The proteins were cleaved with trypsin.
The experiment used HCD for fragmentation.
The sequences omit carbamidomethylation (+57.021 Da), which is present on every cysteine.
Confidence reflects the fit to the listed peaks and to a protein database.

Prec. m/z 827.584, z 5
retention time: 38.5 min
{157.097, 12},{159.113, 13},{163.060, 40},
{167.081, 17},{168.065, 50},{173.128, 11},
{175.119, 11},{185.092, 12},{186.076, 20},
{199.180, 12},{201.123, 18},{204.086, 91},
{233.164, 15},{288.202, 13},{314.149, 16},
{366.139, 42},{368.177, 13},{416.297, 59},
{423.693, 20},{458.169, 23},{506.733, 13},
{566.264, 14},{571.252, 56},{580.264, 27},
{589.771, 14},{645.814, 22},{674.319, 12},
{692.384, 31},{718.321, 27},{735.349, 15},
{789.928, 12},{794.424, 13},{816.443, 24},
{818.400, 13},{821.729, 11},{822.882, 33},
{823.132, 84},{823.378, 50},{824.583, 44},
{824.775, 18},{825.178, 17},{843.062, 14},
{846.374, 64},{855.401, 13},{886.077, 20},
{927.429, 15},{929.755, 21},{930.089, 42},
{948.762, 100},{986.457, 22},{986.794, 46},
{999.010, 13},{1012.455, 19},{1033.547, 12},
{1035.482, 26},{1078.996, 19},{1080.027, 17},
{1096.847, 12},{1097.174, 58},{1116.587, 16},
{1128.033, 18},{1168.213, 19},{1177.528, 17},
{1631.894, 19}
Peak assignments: 416.297 [y3] | 1033.547 [y8] | 843.062 [y21+++] | 886.077 [y22+++] | 929.755 [y23+++] | 948.762 [y24+++] | 986.457 [y25+++] | 1035.482 [y26+++] | 1096.847 [y28+++] | 458.169 [b4] | 571.252 [b5] | 718.321 [b6] | 846.374 [b7] | 1177.528 [b10] | 1116.587 [y9-CH4SO] | 1012.455 [b9-H2O] | 930.089 [y23+++ iso1] | 986.794 [y25+++ iso1]
Putative peptide: CPEALFQPSFLGMESCGIHETTFNSIM[+15.9949]KCDVDIRK (prob. 0.55); or CPEALFQPSFLGM[+15.9949]ESCGIHETTFNSIMKCDVDIRK (prob. 0.35)
The doubt is over which residue is modified.